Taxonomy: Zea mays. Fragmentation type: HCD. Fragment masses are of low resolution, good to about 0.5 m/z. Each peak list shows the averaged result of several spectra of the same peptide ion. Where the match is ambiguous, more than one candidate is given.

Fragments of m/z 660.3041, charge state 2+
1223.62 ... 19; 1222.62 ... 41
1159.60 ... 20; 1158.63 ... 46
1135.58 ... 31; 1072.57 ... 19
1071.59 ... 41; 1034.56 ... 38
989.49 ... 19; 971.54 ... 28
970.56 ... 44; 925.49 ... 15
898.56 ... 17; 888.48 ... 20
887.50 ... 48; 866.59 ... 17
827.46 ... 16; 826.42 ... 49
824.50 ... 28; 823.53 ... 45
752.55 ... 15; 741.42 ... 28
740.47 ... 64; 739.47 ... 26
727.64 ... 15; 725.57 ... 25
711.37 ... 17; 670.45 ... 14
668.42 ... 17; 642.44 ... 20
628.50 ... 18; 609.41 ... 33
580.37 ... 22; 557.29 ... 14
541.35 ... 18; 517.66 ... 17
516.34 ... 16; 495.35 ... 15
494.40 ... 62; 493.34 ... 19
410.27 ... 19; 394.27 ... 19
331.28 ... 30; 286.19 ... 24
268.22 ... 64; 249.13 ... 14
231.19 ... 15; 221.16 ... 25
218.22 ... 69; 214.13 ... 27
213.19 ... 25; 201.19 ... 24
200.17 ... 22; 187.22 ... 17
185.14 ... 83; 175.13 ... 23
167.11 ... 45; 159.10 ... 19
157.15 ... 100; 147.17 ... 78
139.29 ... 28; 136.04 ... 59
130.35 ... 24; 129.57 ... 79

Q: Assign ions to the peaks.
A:
Y immonium: 136.04
y1: 147.17
a2: 157.15
b2-H2O: 167.11
b2: 185.14
y2-H2O: 200.17
y2-NH3: 201.19
y2: 218.22
b3-H2O: 268.22
b3: 286.19
y3: 331.28
y4: 494.40
y4 isotope: 495.35
b5: 580.37
y5: 609.41
b6: 711.37
y6: 740.47
y6 isotope: 741.42
b7: 826.42
b7 isotope: 827.46
y7: 887.50
y7 isotope: 888.48
b8: 989.49
y8: 1034.56
y9: 1135.58
y10: 1222.62
y10 isotope: 1223.62

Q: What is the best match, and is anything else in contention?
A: PSTFM[+15.9949]MDYLAK
Est. probability: 95%

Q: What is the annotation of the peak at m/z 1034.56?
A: m/z 1034.56 represents y8, namely the last 8 residues (FMMDYLAK), charge 1+.

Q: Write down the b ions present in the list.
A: b2, b3, b5, b6, b7 and b8.